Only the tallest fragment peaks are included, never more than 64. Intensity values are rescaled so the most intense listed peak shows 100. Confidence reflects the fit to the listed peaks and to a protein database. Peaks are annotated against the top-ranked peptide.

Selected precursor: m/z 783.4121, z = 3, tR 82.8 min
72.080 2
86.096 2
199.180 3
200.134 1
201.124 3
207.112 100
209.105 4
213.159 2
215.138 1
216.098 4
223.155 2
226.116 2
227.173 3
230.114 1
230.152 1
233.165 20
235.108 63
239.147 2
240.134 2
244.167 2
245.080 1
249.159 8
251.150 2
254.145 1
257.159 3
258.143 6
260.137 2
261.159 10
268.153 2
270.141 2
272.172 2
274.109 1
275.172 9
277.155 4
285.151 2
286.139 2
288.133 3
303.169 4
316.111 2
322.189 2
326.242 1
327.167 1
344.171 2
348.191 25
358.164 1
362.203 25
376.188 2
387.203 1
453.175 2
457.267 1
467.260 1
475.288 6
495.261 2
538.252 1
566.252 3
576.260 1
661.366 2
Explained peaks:
* 275.172 = y2 +QK
* 362.203 = y3 +S
* 475.288 = y4 +L
* 661.366 = y5 +W
* 235.108 = b2 +AY
* 348.191 = b3 +I
* 495.261 = b4 +F
* 257.159 = y2-H2O
* 258.143 = y2-NH3
* 207.112 = a2
* 201.124 = internal-LS
* 209.105 = internal-AH
* 215.138 = internal-IT
* 216.098 = internal-SQ
* 223.155 = internal-HI-CO
* 230.114 = internal-TQ
* 233.165 = internal-IF-CO
* 249.159 = internal-YI-CO
* 251.150 = internal-HI
* 261.159 = internal-IF
* 277.155 = internal-YI
* 288.133 = internal-TW
* 322.189 = internal-AHI
* 358.164 = internal-IDE
* 376.188 = internal-FID
* 387.203 = internal-WLS
* 453.175 = internal-DEAH
* 86.096 = Imm-L/I
Top candidate: AYIFIDEAHITQALTWLSQK
Conf.: 90%
Elemental formula: C110H166N26O31
Precursor mass error: -2.9 ppm
Matched intensity: 86%
Cleavages seen: 7 of 19
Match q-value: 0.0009
Organism: Felis catus
Neutral mass: 2347.214 Da
Order taken from the database: A1-Y2, I5-T15, Q19-K20

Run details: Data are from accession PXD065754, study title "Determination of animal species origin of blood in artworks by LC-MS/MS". The digestion used trypsin. Mass spectrometer: timsTOF HT.